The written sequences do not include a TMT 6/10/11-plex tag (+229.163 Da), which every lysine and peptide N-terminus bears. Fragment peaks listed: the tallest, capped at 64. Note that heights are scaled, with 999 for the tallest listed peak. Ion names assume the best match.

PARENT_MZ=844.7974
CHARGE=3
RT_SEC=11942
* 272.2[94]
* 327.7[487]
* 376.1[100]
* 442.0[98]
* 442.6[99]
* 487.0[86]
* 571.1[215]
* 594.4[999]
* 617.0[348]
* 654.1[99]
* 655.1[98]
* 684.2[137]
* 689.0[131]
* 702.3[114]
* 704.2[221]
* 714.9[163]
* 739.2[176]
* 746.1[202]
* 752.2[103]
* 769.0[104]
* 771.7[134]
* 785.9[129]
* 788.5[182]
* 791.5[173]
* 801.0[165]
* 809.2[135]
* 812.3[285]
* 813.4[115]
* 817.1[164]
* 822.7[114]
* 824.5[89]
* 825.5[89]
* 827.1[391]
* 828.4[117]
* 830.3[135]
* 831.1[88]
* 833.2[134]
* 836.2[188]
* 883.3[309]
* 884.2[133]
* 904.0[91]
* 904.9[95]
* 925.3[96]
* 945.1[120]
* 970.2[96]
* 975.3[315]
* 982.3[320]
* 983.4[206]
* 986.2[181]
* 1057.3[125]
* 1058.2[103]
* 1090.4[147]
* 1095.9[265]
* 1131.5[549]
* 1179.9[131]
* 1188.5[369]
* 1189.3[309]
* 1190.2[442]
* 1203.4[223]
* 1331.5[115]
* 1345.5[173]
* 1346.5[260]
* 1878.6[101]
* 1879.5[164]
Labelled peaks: y10^2 (594.4); b18^2 (1131.5); y5^2 (327.7); y16^3 (617.0); b7 (982.3); b6 (883.3); b5 (812.3); y19^2 (1095.9); b3 (571.1); b7 13C (983.4); b10 (1345.5); b4 (684.2); b6 13C (884.2); b19^2 (1179.9); y9-NH3 (1057.3); b5 13C (813.4); y12^2 (702.3); y6 (769.0); y6-NH3 (752.2); y9-NH3 13C (1058.2); b15 (1878.6); y5 (654.1); y16^2 (925.3); y8-NH3 (970.2); y2 (272.2); y14^2 (825.5)
Potential peptides: {"LNNLQAVFTDLSSMDLIRPR": "99%"}
Formula: C108[13C]4H187N30[15N]O33S
Calculated monoisotopic mass: 2531.3733 Da
Mass error: -1.1 ppm
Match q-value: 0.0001
From protein: Dedicator of cytokinesis protein 5 (DOCK5, Q9H7D0)
Location: 274-293
Taxon: Homo sapiens
Observed mass: 2531.370 Da
Order not shown by the fragments: T9-D10, L11-M14, L16-R18

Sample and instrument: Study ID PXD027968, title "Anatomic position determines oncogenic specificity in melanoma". The specimen is from Homo sapiens. Experimental condition: strain: WM3918; material: melanoma cells; genotype: CRKL overexpression; extract: anti-V5 immunoprecipitation; multiplexed groups: V5-tagged CRKL bait (6 replicates) and untagged CRKL control (5 replicates). Digestion enzyme: trypsin. The instrument was Orbitrap Fusion Lumos, and the fragmentation method was CID. Fragment tolerance: 0.5 m/z.